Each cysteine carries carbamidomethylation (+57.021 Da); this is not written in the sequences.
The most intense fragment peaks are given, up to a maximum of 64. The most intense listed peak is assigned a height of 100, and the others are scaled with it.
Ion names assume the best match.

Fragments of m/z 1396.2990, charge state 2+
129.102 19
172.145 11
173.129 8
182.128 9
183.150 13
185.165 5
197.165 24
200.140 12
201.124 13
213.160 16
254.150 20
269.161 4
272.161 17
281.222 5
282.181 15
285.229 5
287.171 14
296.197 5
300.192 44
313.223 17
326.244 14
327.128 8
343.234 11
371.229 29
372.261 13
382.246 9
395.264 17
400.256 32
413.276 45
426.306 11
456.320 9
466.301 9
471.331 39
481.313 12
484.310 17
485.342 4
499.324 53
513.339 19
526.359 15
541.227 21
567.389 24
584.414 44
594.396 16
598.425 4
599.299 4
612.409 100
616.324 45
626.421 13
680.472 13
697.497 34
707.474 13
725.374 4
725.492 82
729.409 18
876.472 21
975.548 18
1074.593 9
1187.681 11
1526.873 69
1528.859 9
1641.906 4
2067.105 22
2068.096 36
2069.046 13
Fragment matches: [(616.324, "y5"), (729.409, "y6"), (876.472, "y7"), (975.548, "y8"), (1526.873, "y13"), (1641.906, "y14"), (2067.105, "y18"), (200.140, "b2"), (287.171, "b3"), (400.256, "b4"), (499.324, "b5"), (612.409, "b6"), (725.492, "b7"), (599.299, "y5-NH3"), (182.128, "b2-H2O"), (269.161, "b3-H2O"), (382.246, "b4-H2O"), (481.313, "b5-H2O"), (594.396, "b6-H2O"), (707.474, "b7-H2O"), (172.145, "a2"), (372.261, "a4"), (471.331, "a5"), (584.414, "a6"), (697.497, "a7"), (173.129, "internal SL-CO"), (185.165, "internal LV-CO"), (201.124, "internal SL"), (213.160, "internal LV"), (254.150, "internal ASL-H2O"), (272.161, "internal ASL"), (282.181, "internal LPA"), (300.192, "internal SLV"), (326.244, "internal LVL"), (327.128, "internal PND"), (371.229, "internal ASLV"), (395.264, "internal LPAL"), (413.276, "internal SLVL"), (541.227, "internal PNDVD"), (2068.096, "y18 isotope")]
Proposed peptide: KASLVLIPNDVDPIELVVFLPALCR (prob. 0.99)
Formula: C129H215N31O35S; Theoretical neutral mass: 2790.5718 Da; Mass error: +4.2 ppm; Bond coverage: 12 of 24; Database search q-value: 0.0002; Neutral mass: 2790.583 Da; Order taken from the database: K1-A2, P8-V11, P13-V17, P21-R25

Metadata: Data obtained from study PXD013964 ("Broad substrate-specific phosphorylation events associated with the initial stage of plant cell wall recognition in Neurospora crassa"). Species sampled: Neurospora crassa. Conditions of this sample: strain: FGSC 2489; genotype: wild type; medium: Vogel's salts, pre-grown on 2% sucrose; treatment: D-galacturonic acid + L-rhamnose; dose: 1 mM each; time: 2 minute. Digestion enzyme: trypsin. Instrument | Q Exactive.